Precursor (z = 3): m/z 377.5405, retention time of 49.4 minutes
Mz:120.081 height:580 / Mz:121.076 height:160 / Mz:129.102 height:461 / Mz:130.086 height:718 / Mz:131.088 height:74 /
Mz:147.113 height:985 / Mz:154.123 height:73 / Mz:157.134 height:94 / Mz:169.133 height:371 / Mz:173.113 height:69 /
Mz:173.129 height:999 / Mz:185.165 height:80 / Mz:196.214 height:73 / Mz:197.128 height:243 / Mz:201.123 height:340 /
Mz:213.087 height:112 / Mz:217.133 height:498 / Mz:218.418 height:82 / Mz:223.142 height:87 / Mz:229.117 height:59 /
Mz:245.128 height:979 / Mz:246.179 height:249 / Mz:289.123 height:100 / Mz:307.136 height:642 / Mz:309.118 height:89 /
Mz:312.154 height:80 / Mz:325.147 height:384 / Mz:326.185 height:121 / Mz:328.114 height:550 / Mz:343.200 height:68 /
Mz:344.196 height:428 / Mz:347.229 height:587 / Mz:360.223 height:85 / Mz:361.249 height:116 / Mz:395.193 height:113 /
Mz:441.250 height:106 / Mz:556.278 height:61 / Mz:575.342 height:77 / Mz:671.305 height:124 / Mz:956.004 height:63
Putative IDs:
* FPVPDDITVK (prob. 0.99)
Modified residues: none
Formula: C53H83N11O16
Calculated mass: 1129.6019 Da
Precursor error: -2.0 ppm
Residues whose order the peaks leave open: F1-P2
What each peak is: 120.081: immonium F | 129.102: y1-H2O | 130.086: y1-NH3 | 131.088: y1-NH3 isotope | 147.113: y1 | 169.133: internal PV-CO | 173.129: internal TV-CO | 197.128: internal PV | 201.123: internal TV | 213.087: internal PD | 217.133: a2 | 229.117: internal DI | 245.128: b2 | 246.179: y2 | 312.154: internal VPD | 326.185: b3-H2O | 328.114: internal PDD | 344.196: b3 | 347.229: y3 | 441.250: b4 | 556.278: b5 | 575.342: y5 | 671.305: b6

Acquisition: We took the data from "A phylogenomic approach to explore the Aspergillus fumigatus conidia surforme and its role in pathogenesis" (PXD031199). Enzymatic digestion was performed using trypsin. The mass spectrometer was Q Exactive HF.